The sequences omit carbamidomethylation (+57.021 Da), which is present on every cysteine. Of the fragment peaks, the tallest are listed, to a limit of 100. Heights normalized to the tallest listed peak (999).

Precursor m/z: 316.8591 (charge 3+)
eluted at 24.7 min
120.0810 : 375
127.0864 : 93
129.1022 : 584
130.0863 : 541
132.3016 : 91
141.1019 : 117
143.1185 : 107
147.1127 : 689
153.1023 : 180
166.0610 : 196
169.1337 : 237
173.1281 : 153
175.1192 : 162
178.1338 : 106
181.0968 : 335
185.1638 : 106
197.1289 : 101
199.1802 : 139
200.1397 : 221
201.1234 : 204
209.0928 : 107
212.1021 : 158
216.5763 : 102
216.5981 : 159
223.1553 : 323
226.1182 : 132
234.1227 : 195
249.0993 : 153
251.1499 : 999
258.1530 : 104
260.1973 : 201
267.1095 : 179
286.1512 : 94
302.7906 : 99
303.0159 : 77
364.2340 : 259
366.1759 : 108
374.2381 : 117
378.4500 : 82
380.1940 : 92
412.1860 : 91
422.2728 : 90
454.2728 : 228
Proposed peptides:
#1 LHINPNIK, confident
Mods: none
Monoisotopic mass: 947.5553 Da
Precursor neutral mass: 947.555 Da
Order not shown by the fragments: L1-H2, N4-P5
Assigned peaks:
  147.11 y1
  260.20 y2
  374.24 y3
  251.15 b2
  364.23 b3
  129.10 y1-H2O
  130.09 y1-NH3
  223.16 a2

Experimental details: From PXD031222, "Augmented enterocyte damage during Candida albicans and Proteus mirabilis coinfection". The study's record names Candida albicans and Proteus mirabilis HI4320. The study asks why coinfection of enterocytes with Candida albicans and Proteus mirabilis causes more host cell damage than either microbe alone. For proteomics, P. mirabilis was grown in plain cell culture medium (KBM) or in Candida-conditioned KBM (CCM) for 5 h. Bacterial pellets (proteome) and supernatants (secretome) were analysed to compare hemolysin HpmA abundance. Pellets were bead-beaten in SDS lysis buffer; supernatants were concentrated on C4 SPE. Proteins were reduced, alkylated, acetone-precipitated and digested with trypsin/LysC. Nano-LC on a 50 cm C18 column, positive ESI, Q Exactive HF data-dependent Top15 HCD, label-free. Conditions of this sample: strain: HI4320; medium: KBM cell culture medium; treatment: none (unconditioned medium); time: 5 h. Enzyme: trypsin. These spectra were measured on Q Exactive HF.